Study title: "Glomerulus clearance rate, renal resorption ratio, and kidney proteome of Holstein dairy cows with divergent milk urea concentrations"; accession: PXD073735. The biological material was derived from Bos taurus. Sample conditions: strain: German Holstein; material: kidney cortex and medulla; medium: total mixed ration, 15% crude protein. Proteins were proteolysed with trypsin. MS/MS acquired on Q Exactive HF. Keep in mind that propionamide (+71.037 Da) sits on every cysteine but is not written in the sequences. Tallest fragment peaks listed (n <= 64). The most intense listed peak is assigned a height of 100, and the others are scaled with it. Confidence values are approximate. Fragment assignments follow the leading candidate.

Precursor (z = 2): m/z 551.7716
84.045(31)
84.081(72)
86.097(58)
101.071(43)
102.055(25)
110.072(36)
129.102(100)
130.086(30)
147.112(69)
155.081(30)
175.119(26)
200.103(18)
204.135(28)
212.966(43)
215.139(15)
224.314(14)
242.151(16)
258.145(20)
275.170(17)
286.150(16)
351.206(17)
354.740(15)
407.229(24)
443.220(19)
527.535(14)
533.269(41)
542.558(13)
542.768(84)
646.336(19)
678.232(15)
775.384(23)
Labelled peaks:
* 147.112 = y1 +K
* 275.170 = y2 +Q
* 646.336 = y5 +EEL
* 775.384 = y6 +E
* 200.103 = b2 +QA
* 129.102 = y1-18
* 130.086 = y1-17
* 258.145 = y2-17
* 443.220 = y7-18^2+
* 101.071 = a1
* 542.768 = precursor-18^2+
* 242.151 = internal LQ
* 84.045 = Imm-E-18
* 84.081 = Imm-K-17
* 86.097 = Imm-L/I
* 102.055 = Imm-E
Sequence: QAQEEELQK
Estimated probability: 0.99
Mods: none | Formula: C45H75N13O19 | Intensity explained: 65% | From protein: ArfGAP with SH3 domain, ankyrin repeat and PH domain 3 (ASAP3, F1N0S1) | Location: 270-278 | Protein's organism: Bos taurus | Neutral mass: 1101.529 Da | Order taken from the database: Q1-A2, E5-L7